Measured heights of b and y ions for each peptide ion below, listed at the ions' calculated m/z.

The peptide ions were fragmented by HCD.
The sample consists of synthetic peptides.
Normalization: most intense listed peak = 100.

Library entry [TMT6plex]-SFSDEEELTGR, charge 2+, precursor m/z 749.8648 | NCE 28
(666.330,100) "b4"
(833.400,60) "y7"
(446.272,58) "y4"
(317.202,44) "b1"
(575.315,39) "y5"
(1053.457,37) "b7"
(175.119,29) "y1"
(704.357,28) "y6"
(795.372,25) "b5"
(924.415,25) "b6"
(464.271,18) "b2"
(1166.542,16) "b8"
(1182.527,15) "y10"
(1035.459,11) "y9"
(333.188,10) "y3"
(232.140,9) "y2"
(551.303,8) "b3"
(1267.589,7) "b9"
(1324.611,7) "b10"
(948.427,5) "y8"
(518.233,2) "y9^2"

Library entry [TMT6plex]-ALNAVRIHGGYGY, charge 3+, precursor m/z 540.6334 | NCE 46
(427.774,100) "b6^2"
(182.081,94) "y1"
(484.316,51) "b7^2"
(599.371,40) "b4"
(528.334,34) "b3"
(414.291,29) "b2"
(239.103,25) "y2"
(609.867,25) "b10^2"
(698.440,24) "b5"
(301.207,21) "b1"
(581.356,11) "b9^2"

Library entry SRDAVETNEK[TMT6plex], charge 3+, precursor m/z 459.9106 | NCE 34
(376.276,100) "y1"
(529.273,75) "b5"
(658.315,63) "b6"
(505.318,59) "y2"
(430.204,58) "b4"
(619.361,31) "y3"
(759.363,12) "b7"
(359.167,11) "b3"
(720.409,11) "y4"
(873.406,7) "b8"
(310.184,4) "y3^2"
(360.708,4) "y4^2"

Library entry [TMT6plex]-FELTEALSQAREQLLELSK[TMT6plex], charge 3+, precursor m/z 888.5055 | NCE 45
(506.281,100) "b2"
(849.456,65) "b5"
(920.493,58) "b6"
(377.239,53) "b1"
(376.276,51) "y1"
(463.308,43) "y2"
(619.365,38) "b3"
(576.392,31) "y3"
(1033.577,28) "b7"
(705.434,27) "y4"
(720.413,25) "b4"
(818.518,20) "y5"
(1120.609,12) "b8"
(931.603,9) "y6"
(1248.667,7) "b9"
(923.499,5) "b14^2"
(1044.562,5) "b16^2"
(1319.704,5) "b10"
(1188.704,4) "y8"
(1144.620,3) "b18^2"

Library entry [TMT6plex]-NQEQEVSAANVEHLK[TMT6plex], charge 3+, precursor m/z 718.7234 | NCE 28
(376.276,100) "y1"
(755.461,100) "y4"
(489.360,89) "y2"
(626.419,89) "y3"
(313.713,78) "y3^2"
(833.405,44) "b13^2"
(858.415,44) "b5"
(378.234,33) "y4^2"
(484.790,33) "y6^2"
(889.947,33) "b14^2"
(957.484,33) "b6"
(427.768,22) "y5^2"
(520.309,22) "y7^2"
(601.314,22) "b3"
(729.373,22) "b4"
(968.573,22) "y6"
(555.827,11) "y8^2"
(599.343,11) "y9^2"
(648.877,11) "y10^2"
(854.530,11) "y5"
(1039.610,11) "y7"
(1044.516,11) "b7"
(1115.553,11) "b8"
(1186.590,11) "b9"
(1300.633,11) "b10"
(1528.744,11) "b12"

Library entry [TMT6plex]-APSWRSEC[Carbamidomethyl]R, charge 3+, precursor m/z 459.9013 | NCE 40
(175.119,100) "y1"
(301.207,89) "b1"
(335.150,65) "y2"
(551.224,56) "y4"
(485.292,53) "b3"
(539.248,24) "y8^2"
(414.240,13) "b5^2"
(522.277,13) "b7^2"
(464.192,10) "y3"
(398.260,7) "b2"
(457.756,7) "b6^2"
(671.371,7) "b4"
(490.722,3) "y7^2"
(447.206,2) "y6^2"

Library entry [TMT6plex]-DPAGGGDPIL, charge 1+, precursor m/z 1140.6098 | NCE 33
(799.378,100) "b7"
(345.197,39) "b1"
(513.287,10) "b3"
(796.420,10) "y9"
(1009.515,10) "b9"
(570.308,7) "b4"
(684.351,6) "b6"
(627.330,5) "b5"
(342.239,4) "y3"
(896.431,4) "b8"
(442.250,3) "b2"

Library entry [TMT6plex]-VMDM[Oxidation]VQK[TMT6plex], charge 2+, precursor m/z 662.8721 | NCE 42
(575.306,100) "b3"
(329.239,72) "b1"
(376.276,46) "y1"
(504.334,39) "y2"
(460.279,28) "b2"
(603.403,18) "y3"
(722.341,5) "b4"
(750.438,3) "y4"
(821.410,2) "b5"
(949.468,2) "b6"
(996.506,2) "y6"
(865.465,1) "y5"

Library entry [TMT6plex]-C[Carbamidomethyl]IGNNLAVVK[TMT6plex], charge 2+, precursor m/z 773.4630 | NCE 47
(390.201,100) "b1"
(376.276,69) "y1"
(788.392,52) "b5"
(674.349,32) "b4"
(475.344,22) "y2"
(503.285,22) "b2"
(901.476,19) "b6"
(560.306,16) "b3"
(972.513,13) "b7"
(574.413,11) "y3"
(645.450,6) "y4"

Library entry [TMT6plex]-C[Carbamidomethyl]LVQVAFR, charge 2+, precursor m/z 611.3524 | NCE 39
(175.119,100) "y1"
(730.412,96) "b4"
(390.201,66) "b1"
(503.285,53) "b2"
(829.480,38) "b5"
(900.517,35) "b6"
(832.504,27) "y7"
(620.352,25) "y5"
(719.420,22) "y6"
(393.224,15) "y3"
(492.293,15) "y4"
(322.187,12) "y2"

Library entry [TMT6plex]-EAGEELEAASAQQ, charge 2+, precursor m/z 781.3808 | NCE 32
(745.357,100) "b5"
(987.483,84) "b7"
(1058.520,64) "b8"
(858.441,63) "b6"
(1129.557,54) "b9"
(147.076,36) "y1"
(1216.589,30) "b10"
(275.135,29) "y2"
(616.314,24) "b4"
(1287.627,10) "b11"
(346.172,9) "y3"
(359.213,9) "b1"
(433.204,7) "y4"
(1415.685,6) "b12"
(487.271,5) "b3"
(504.241,3) "y5"
(575.278,2) "y6"

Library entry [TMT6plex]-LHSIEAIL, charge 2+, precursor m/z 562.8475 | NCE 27
(440.758,100) "b6^2"
(405.240,23) "b5^2"
(880.509,13) "b6"
(497.300,12) "b7^2"
(245.186,5) "y2"
(340.718,4) "b4^2"
(809.472,3) "b5"
(567.345,2) "b3"
(680.429,2) "b4"
(993.593,1) "b7"

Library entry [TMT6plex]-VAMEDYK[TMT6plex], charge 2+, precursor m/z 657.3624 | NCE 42
(539.339,100) "y2"
(329.239,90) "b1"
(400.276,76) "b2"
(775.386,54) "b5"
(376.276,46) "y1"
(531.316,27) "b3"
(660.359,20) "b4"
(985.486,19) "y6"
(654.366,18) "y3"
(783.409,11) "y4"
(914.449,10) "y5"
(938.449,4) "b6"

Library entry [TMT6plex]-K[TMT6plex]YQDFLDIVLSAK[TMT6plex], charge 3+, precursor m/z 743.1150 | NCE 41
(684.882,100) "b7^2"
(497.292,63) "b4^2"
(534.345,28) "y3"
(647.429,23) "y4"
(570.826,14) "b5^2"
(376.276,13) "y1"
(447.313,12) "y2"
(746.497,11) "y5"
(627.368,8) "b6^2"
(741.424,7) "b8^2"
(1368.756,7) "b7"
(993.577,6) "b4"
(439.779,4) "b3^2"
(587.428,4) "b1"
(859.581,4) "y6"
(974.608,4) "y7"
(294.218,3) "b1^2"
(375.749,2) "b2^2"
(430.294,2) "y6^2"
(790.958,2) "b9^2"
(1140.645,2) "b5"
(750.491,1) "b2"
(878.550,1) "b3"